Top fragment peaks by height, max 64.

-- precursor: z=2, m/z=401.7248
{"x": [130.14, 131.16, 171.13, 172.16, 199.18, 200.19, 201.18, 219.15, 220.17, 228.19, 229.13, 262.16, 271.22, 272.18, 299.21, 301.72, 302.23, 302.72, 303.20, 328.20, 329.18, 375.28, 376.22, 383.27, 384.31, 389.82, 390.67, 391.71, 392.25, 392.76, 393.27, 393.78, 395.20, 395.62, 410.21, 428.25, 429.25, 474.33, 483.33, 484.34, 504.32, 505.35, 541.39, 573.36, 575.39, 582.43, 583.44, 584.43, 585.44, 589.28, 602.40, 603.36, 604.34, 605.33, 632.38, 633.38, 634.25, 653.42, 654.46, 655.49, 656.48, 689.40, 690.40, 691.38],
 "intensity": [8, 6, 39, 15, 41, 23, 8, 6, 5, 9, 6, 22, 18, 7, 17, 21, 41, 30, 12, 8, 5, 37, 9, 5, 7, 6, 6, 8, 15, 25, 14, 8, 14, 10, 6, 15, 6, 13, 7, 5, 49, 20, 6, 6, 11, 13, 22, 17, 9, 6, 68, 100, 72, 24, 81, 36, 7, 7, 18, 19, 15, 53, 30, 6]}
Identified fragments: 632.38 is y6, 689.40 is y7, 504.32 is y4, 171.13 is b2, 375.28 is y3, 633.38 is y6 iso1, 690.40 is y7 iso1, 392.76 is p-H2O++, 262.16 is y2, 505.35 is y4 iso1, 271.22 is a4, 299.21 is b4, 428.25 is b5, 575.39 is y5, 376.22 is y3 iso1, 228.19 is b3, 541.39 is b6, 429.25 is b5 iso1, 410.21 is b5-H2O
Rank 1: LGGAEISR [confident]
Molecular formula: C33H59N11O12
Calculated monoisotopic mass: 801.4345 Da
Error: +0.7 ppm
Explained intensity: 39%

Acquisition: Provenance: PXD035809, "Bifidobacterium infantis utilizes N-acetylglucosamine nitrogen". The study covers Bifidobacterium longum subsp. infantis and Bifidobacterium longum subsp. infantis ATCC 15697 = JCM 1222 = DSM 20088. Cleaved with trypsin. Note that the instrument was Orbitrap Fusion. Fragment tolerance: 0.5 m/z.